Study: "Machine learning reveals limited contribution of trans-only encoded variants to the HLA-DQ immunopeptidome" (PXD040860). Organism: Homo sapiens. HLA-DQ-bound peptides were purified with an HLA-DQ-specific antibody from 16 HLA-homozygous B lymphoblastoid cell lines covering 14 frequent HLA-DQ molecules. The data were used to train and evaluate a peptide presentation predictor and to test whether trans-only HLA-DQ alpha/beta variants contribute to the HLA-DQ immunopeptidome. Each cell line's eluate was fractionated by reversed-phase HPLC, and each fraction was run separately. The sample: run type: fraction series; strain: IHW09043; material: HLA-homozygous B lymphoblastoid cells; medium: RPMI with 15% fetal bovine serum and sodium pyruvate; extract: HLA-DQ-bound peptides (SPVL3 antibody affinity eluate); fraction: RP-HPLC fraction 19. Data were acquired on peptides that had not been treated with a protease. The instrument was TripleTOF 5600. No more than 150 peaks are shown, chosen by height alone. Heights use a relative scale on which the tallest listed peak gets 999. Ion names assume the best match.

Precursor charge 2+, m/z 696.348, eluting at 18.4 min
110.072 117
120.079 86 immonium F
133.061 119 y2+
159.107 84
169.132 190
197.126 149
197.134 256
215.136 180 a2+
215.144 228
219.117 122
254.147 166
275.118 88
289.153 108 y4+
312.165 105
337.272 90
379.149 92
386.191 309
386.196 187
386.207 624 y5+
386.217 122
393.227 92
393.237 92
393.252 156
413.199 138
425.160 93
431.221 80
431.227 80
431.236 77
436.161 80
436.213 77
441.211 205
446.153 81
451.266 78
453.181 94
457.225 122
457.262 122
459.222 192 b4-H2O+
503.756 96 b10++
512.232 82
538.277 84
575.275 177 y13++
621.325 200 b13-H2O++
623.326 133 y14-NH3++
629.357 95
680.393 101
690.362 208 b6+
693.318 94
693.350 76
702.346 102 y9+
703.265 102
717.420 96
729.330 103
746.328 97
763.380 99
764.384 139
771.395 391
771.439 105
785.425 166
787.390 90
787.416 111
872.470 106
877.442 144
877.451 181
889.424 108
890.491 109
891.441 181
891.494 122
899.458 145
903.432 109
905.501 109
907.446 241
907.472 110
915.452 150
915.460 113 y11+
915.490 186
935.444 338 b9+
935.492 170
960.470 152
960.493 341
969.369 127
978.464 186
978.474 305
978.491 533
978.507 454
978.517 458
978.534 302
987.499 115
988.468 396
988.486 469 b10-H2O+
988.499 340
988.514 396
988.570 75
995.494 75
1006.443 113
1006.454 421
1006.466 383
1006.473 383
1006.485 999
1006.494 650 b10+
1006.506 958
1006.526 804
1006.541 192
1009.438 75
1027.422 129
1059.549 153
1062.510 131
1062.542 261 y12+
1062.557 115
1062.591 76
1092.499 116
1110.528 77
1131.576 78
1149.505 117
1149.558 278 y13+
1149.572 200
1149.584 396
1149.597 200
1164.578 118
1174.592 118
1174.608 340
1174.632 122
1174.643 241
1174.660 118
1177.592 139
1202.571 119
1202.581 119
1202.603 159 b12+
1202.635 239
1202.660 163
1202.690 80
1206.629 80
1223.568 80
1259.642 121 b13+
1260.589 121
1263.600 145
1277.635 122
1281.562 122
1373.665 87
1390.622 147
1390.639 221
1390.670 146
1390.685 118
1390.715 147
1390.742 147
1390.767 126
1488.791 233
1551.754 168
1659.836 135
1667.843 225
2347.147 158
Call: ELSFGRGSTAPVGGG
Probability: 99%
Molecular formula: C59H94N18O21
Monoisotopic mass: 1390.6841 Da
Matched intensity: 17%
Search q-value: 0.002
From protein: Protein disulfide-isomerase A6 (PDIA6, Q15084)
Order not shown by the fragments: E1-L2, G5-R6, G7-T9